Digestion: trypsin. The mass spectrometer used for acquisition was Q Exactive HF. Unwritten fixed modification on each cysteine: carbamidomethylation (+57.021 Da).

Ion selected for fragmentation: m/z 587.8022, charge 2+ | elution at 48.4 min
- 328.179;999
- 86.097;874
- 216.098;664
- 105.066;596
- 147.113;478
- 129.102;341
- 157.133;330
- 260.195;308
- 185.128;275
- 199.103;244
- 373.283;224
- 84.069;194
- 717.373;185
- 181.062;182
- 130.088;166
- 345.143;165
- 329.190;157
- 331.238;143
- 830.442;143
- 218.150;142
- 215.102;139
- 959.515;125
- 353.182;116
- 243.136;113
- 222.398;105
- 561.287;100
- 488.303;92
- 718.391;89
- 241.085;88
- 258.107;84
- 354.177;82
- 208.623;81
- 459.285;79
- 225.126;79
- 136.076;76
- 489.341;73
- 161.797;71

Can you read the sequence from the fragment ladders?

With a charge of 2+, the precursor at m/z 587.8022 amounts to 1173.590 Da as a neutral molecule.

Stepping through the y ions from the C-terminus, beginning from water plus a proton (19.018):
y1 147.113: +128.095 = K
y2 218.150: +71.037 = A
y3 331.238: +113.088 = L/I
y4 459.285: +128.047 = Q
y6 717.373: +258.088 = perhaps E + E
y8 959.515: +242.142 = perhaps E + L/I, or K + N (order unknown)
Remainder from the last y ion to MH+: 215.08 = perhaps N + T, or Q + S (order unknown)

b series, reading in from the N-terminus, initial value a proton (1.007):
b2 216.098: +215.091 = perhaps N + T, or Q + S (order unknown)
b3 345.143: +129.045 = E

Given the precursor mass, the b ion at 345.143 and the y ion at 717.373 break bonds that are 113.09 apart: L/I

From these steps alone: {215.091}EL{258.088}QLAK. Leu and Ile weigh the same, so both are written L.

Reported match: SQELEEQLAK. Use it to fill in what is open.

SQ accounts for the 215.091 gap (calc. 215.091).
EE accounts for the 258.088 gap (calc. 258.085).
Its calculated mass is 1173.588 Da, and the precursor gives 1173.590.

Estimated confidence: almost certain
Peak labels:
m/z 86.10: imm(L/I)
m/z 129.10: y(1)-18
m/z 130.09: y(1)-17
m/z 147.11: y(1)
m/z 216.10: b(2)
m/z 218.15: y(2)
m/z 331.24: y(3)
m/z 345.14: b(3)
m/z 459.29: y(4)
m/z 717.37: y(6)
m/z 959.52: y(8)